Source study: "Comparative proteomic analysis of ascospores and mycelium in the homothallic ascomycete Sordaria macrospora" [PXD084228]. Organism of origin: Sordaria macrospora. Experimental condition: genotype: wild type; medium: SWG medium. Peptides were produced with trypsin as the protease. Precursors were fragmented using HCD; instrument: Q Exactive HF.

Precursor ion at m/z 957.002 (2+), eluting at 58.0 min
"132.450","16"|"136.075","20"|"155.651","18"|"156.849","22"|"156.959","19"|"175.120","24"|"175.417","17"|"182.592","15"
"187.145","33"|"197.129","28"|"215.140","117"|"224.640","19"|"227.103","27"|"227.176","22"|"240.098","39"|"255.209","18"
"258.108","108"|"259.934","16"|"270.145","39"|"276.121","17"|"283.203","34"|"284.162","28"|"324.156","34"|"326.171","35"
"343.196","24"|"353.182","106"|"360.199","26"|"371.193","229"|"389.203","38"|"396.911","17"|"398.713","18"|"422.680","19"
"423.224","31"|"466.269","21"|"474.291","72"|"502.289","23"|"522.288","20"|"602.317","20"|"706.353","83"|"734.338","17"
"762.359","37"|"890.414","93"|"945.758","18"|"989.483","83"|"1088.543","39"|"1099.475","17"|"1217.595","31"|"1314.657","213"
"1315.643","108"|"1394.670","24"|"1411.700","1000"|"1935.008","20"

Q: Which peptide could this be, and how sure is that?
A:
- ITSSLPPEVVQC[+57.0215]LENAR | 90%

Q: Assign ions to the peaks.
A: 175.120 -> y1, 187.145 -> a2, 197.129 -> b2-H2O, 215.140 -> b2, 227.103 -> PE internal, 258.108 -> TSS-H2O internal, 276.121 -> TSS internal, 284.162 -> b3-H2O, 324.156 -> PPE internal, 326.171 -> PEV internal, 360.199 -> y3, 371.193 -> b4-H2O, 389.203 -> b4, 423.224 -> PPEV internal, 474.291 -> a5, 502.289 -> b5, 706.353 -> y12²⁺, 762.359 -> y6, 890.414 -> y7, 989.483 -> y8, 1088.543 -> y9, 1217.595 -> y10, 1314.657 -> y11, 1394.670 -> y12-NH3, 1411.700 -> y12

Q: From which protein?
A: Pyridoxamine 5'-phosphate oxidase N-terminal domain-containing protein (SMACR_01281, A0A8S8ZZQ0), residues 20 to 36.

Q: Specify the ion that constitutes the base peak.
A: The ion observed at m/z 1411.700 is y12. It represents the last 12 residues (PPEVVQCLENAR), charge 1+.

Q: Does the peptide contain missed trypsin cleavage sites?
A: None present.

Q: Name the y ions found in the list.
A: y1, y3, y6, y7, y8, y9, y10, y11 and y12.